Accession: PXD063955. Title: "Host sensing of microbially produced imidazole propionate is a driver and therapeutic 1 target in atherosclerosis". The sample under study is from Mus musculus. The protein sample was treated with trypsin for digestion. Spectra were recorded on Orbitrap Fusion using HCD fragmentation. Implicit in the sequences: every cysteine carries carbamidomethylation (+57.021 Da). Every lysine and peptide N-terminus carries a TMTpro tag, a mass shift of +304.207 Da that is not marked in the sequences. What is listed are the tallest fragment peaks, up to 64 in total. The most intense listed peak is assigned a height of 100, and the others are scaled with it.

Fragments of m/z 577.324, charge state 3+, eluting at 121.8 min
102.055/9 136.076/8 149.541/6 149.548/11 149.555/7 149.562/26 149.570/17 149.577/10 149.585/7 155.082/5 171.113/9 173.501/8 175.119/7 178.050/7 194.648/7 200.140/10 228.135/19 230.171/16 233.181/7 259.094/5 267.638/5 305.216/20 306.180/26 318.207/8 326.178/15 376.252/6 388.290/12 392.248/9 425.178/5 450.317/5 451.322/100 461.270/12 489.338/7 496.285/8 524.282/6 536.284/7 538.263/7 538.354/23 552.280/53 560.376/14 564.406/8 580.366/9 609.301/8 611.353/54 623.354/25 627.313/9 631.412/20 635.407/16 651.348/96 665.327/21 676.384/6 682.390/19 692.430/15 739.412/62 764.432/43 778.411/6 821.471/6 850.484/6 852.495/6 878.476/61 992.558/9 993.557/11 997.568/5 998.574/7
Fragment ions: 451.322 -> y1+ +K | 611.353 -> y2+ +C | 306.180 -> y2++ | 682.390 -> y3+ +A | 739.412 -> y4+ +G | 852.495 -> y5+ +I | 392.248 -> b1+ +S | 552.280 -> b2+ +C | 651.348 -> b3+ +V | 764.432 -> b4+ +L | 878.476 -> b5+ +N | 524.282 -> a2+ | 623.354 -> a3+ | 850.484 -> a5+ | 171.113 -> IG internal | 200.140 -> LN-CO internal | 228.135 -> LN internal | 305.216 -> tag ion
Interpretation: SCVLNIGACK
Match confidence: 99%
Modified residues: only the fixed ones | Chemical formula: C61[13C]14H130N16[15N]4O21S2 | Calculated mass: 1728.9512 Da | Bonds covered: 9 of 9 | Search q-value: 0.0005 | Source protein: Peptidyl-prolyl cis-trans isomerase D (Ppid, Q9CR16) | Location: 274-283 | Taxon: Mus musculus | Measured neutral mass: 1728.950 Da